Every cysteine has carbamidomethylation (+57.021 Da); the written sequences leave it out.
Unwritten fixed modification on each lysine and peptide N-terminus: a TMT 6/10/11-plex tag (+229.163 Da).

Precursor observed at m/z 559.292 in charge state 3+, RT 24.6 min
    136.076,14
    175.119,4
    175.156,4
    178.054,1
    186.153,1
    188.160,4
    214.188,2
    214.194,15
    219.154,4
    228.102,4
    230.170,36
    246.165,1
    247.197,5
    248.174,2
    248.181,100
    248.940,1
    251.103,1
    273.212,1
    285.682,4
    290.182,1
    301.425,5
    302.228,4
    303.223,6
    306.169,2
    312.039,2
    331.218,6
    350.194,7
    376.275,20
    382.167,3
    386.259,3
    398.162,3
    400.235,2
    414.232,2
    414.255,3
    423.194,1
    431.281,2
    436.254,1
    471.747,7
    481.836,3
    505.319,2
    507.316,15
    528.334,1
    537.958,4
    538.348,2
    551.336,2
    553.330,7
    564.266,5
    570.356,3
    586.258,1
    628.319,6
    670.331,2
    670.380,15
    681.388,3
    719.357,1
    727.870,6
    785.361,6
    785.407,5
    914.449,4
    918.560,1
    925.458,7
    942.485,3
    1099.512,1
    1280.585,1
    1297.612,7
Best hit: TM(ox)RQEDYMK (confidence 0.99)
Modifications: oxidation on M2
Matched intensity: 34%
Bonds covered: 6 of 8
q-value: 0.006
Protein match: Desmoplakin (Dsp, E9Q557)
Protein positions: 582-590
Organism: Mus musculus
Stretches of unproven order: M2-Q4
Fragment ions:
136.076: imm. Y
230.170: tag ion
303.223: a1
331.218: b1
376.275: y1
414.255: b2-CH4SO
507.316: y2
537.958: precursor-CH4SO(3+)
570.356: b3-CH4SO
670.380: y3
785.407: y4
914.449: y5
942.485: b6-CH4SO

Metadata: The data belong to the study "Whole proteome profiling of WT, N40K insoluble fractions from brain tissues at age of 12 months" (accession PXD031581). The origin of the sample is Mus musculus. Insoluble proteome of hippocampus from 12-month-old wild-type and N40K transgenic mice (splicing-related Alzheimer's disease model) was profiled to find protein changes in insoluble fractions. Samples were TMT-multiplexed and fractionated by basic pH reverse-phase chromatography before LC-MS/MS. Sample details: run type: fraction series; material: hippocampus; time: 12 months of age; extract: RIPA-insoluble fraction (8 M urea, 2% SDS); tmt mix: wild type and N40K transgenic; fraction: 36. The proteins had been digested by trypsin. Measured on Q Exactive HF (HCD).